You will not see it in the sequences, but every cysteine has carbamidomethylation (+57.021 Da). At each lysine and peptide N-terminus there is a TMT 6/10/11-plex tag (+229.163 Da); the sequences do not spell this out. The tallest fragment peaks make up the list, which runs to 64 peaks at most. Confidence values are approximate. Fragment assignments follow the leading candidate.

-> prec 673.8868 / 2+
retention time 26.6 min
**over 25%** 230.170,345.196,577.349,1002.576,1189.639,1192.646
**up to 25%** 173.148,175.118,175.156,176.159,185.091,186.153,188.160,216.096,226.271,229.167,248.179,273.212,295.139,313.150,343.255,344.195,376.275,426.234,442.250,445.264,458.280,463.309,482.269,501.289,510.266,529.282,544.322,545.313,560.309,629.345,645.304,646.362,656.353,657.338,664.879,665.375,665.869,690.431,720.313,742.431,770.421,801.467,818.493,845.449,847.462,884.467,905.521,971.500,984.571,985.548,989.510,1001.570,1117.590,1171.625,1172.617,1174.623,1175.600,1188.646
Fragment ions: 376.275 [y1 +K]; 463.309 [y2 +S]; 577.349 [y3 +N]; 690.431 [y4 +L]; 818.493 [y5 +Q]; 905.521 [y6 +S]; 1002.576 [y7 +P]; 345.196 [b1 +D]; 442.250 [b2 +P]; 529.282 [b3 +S]; 657.338 [b4 +Q]; 770.421 [b5 +L]; 884.467 [b6 +N]; 971.500 [b7 +S]; 801.467 [y5-NH3]; 984.571 [y7-H2O]; 985.548 [y7-NH3]; 501.289 [a3]; 629.345 [a4]; 742.431 [a5]; 664.879 [precursor-H2O(2+)]; 665.375 [precursor-NH3(2+)]; 185.091 [int. PS]; 216.096 [int. SQ]; 295.139 [int. PSQ-H2O]; 313.150 [int. PSQ]; 426.234 [int. PSQL]; 230.170 [cleaved tag]
Assignment: DPSQLNSK (prob. 0.99)
Mods: only the fixed ones; Calculated mass: 1345.7607 Da; Precursor error: -1.2 ppm; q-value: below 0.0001; Protein: THUMP domain-containing protein 1 (THUMPD1, Q9NXG2); Position in protein: 273-280; Taxon: Homo sapiens; Order not fixed by the main ion series: none

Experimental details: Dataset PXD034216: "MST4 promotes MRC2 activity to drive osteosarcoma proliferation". Taxon: Homo sapiens. The digest was prepared with trypsin. Measured on Orbitrap Fusion (HCD).